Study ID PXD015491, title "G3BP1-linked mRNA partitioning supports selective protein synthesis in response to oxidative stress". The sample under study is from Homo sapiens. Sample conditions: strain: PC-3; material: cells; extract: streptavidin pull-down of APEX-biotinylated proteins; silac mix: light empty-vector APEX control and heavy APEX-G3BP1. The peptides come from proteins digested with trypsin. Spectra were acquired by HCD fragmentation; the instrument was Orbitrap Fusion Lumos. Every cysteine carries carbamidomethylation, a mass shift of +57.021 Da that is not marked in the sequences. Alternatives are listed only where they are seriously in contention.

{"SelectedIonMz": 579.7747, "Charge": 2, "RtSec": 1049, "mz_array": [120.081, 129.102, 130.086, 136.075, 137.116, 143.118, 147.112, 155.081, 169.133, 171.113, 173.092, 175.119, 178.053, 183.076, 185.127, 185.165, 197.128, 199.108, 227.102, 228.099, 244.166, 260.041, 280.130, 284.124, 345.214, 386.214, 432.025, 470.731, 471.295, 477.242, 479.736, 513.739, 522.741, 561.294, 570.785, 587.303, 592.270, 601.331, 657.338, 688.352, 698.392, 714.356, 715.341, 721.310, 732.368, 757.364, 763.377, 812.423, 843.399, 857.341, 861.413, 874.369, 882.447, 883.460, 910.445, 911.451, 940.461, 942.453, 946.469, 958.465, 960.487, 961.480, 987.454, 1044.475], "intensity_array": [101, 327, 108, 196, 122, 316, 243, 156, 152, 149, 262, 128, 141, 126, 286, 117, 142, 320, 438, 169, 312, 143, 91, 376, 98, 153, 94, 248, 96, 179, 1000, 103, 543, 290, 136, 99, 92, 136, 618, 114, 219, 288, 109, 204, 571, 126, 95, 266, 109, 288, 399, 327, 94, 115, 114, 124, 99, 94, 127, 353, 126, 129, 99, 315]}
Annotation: 147.112 = y1 +K, 244.166 = y2 +P, 345.214 = y3 +T, 732.368 = y6 +GW(ox)Q, 861.413 = y7 +E, 958.465 = y8 +P, 479.736 = y8²⁺, 129.102 = y1-H2O, 130.086 = y1-NH3, 657.338 = y5-H2O, 714.356 = y6-H2O, 715.341 = y6-NH3, 843.399 = y7-H2O, 940.461 = y8-H2O, 470.731 = y8-H2O²⁺, 183.076 = b2-H2O, 280.130 = b3-H2O, 173.092 = a2, 284.124 = internal PEG
Top hit: EAPEGW(ox)QTPK - likely, 70%
Neutral mass: 1157.535 Da